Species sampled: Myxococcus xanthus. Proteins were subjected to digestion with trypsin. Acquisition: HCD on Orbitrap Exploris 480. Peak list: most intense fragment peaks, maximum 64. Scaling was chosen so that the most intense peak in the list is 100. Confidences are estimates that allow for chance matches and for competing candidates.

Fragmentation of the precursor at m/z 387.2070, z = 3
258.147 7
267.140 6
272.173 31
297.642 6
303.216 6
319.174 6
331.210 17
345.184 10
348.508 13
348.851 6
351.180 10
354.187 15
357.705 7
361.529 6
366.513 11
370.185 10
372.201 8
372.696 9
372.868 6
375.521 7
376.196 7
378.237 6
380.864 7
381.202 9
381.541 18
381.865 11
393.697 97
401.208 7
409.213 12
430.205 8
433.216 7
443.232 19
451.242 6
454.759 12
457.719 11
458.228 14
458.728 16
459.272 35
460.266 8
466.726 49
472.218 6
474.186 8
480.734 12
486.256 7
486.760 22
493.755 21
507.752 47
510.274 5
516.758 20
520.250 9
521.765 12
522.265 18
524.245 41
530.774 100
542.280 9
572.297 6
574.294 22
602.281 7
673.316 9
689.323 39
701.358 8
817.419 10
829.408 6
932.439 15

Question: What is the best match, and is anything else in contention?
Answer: VKDKDDAGVGR (very strong, 99%)

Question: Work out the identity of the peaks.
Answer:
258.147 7 ?
267.140 6 ?
272.173 31 ?
297.642 6 ?
303.216 6 ?
319.174 6 ?
331.210 17 y3
345.184 10 ?
348.508 13 ?
348.851 6 ?
351.180 10 b6^2+
354.187 15 y10^3+
357.705 7 ?
361.529 6 ?
366.513 11 ?
370.185 10 ?
372.201 8 ?
372.696 9 ?
372.868 6 ?
375.521 7 ?
376.196 7 ?
378.237 6 ?
380.864 7 ?
381.202 9 precursor-H2O^3+
381.541 18 ?
381.865 11 ?
393.697 97 ?
401.208 7 ?
409.213 12 y8^2+
430.205 8 ?
433.216 7 ?
443.232 19 ?
451.242 6 ?
454.759 12 ?
457.719 11 y9-H2O^2+
458.228 14 ?
458.728 16 ?
459.272 35 y5
460.266 8 ?
466.726 49 y9^2+
472.218 6 ?
474.186 8 internal-DKDD
480.734 12 ?
486.256 7 ?
486.760 22 ?
493.755 21 ?
507.752 47 ?
510.274 5 ?
516.758 20 ?
520.250 9 ?
521.765 12 y10-H2O^2+
522.265 18 y10-NH3^2+
524.245 41 ?
530.774 100 y10^2+
542.280 9 ?
572.297 6 ?
574.294 22 y6
602.281 7 ?
673.316 9 ?
689.323 39 y7
701.358 8 ?
817.419 10 y8
829.408 6 b8
932.439 15 y9